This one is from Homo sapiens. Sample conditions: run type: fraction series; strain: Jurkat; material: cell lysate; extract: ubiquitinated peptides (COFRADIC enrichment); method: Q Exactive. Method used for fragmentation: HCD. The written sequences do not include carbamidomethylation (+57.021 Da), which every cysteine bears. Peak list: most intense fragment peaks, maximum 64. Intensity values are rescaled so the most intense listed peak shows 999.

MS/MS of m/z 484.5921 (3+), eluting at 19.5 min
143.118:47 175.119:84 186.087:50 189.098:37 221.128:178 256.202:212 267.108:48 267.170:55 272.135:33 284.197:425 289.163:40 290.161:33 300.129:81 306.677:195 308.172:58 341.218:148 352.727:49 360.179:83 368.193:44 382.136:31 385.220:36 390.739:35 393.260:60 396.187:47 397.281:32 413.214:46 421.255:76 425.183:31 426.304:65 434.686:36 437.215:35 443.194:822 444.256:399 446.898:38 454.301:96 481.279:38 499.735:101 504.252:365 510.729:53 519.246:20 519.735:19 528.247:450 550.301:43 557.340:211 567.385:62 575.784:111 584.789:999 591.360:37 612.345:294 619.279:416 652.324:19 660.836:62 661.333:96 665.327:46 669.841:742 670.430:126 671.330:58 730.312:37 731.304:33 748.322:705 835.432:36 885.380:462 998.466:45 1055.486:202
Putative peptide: (+42.01)-IKLGIHEDSQNR - firm
Chemical formula: C61H102N20O21; Mass error: +1.1 ppm; Protein: Heat shock protein HSP 90-alpha (HSP90AA1, P07900); Protein positions: 445-456
Fragment ions: y1 175.119, a2 256.202, int. HE 267.108, b2-17 267.170, y2-17 272.135, b2 284.197, y2 289.163, int. GIH 308.172, b6(2+) 352.727, int. HED 382.136, b3 397.281, int. LGIH 421.255, a4 426.304, int. GIHE 437.215, y7(2+) 443.194, b4 454.301, y8(2+) 499.735, y4 504.252, y9-18(2+) 519.246, y9-17(2+) 519.735, y9(2+) 528.247, b5 567.385, y10-18(2+) 575.784, y10(2+) 584.789, y5 619.279, y6-18 730.312, y6 748.322, y7 885.380, y8 998.466, y9 1055.486